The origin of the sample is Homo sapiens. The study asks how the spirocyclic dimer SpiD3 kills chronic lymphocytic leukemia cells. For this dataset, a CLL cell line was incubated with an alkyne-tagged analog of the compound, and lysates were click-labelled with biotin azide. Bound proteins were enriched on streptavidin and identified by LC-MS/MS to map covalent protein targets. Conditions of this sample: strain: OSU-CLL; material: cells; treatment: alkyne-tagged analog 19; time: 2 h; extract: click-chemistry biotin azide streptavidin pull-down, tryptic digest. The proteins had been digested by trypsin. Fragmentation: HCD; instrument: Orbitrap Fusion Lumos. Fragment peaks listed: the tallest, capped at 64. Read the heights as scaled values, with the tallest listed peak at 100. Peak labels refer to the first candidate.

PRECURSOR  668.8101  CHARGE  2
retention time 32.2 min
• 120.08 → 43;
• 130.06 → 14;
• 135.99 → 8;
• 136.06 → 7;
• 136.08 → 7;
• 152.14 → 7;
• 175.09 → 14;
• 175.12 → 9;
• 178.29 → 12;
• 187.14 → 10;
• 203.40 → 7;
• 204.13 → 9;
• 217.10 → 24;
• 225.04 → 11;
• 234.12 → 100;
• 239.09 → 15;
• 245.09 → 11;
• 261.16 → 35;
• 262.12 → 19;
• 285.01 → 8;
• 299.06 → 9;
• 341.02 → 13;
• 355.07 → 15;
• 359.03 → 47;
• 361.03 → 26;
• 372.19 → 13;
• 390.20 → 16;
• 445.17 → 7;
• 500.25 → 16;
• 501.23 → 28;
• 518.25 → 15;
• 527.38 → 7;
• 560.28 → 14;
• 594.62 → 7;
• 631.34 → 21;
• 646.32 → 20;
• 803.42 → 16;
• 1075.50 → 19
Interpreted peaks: 204.13 is y(1)+ +K[+57.0215] | 261.16 is y(2)+ +G | 390.20 is y(3)+ +E | 518.25 is y(4)+ +Q | 631.34 is y(5)+ +L | 1075.50 is y(9)+ | 262.12 is b(2)+ +NF | 372.19 is y(3)-H2O+ | 500.25 is y(4)-H2O+ | 501.23 is y(4)-NH3+ | 245.09 is b(2)-NH3+ | 234.12 is a(2)+ | 445.17 is SDNQ internal | 120.08 is imm. F
Assignment: NFSDNQLQEGK[+57.0215] (prob. 0.40); NFSDNQLQE[+57.0215]GK (prob. 0.30)
The fragments leave the site open.
Precursor neutral mass: 1335.606 Da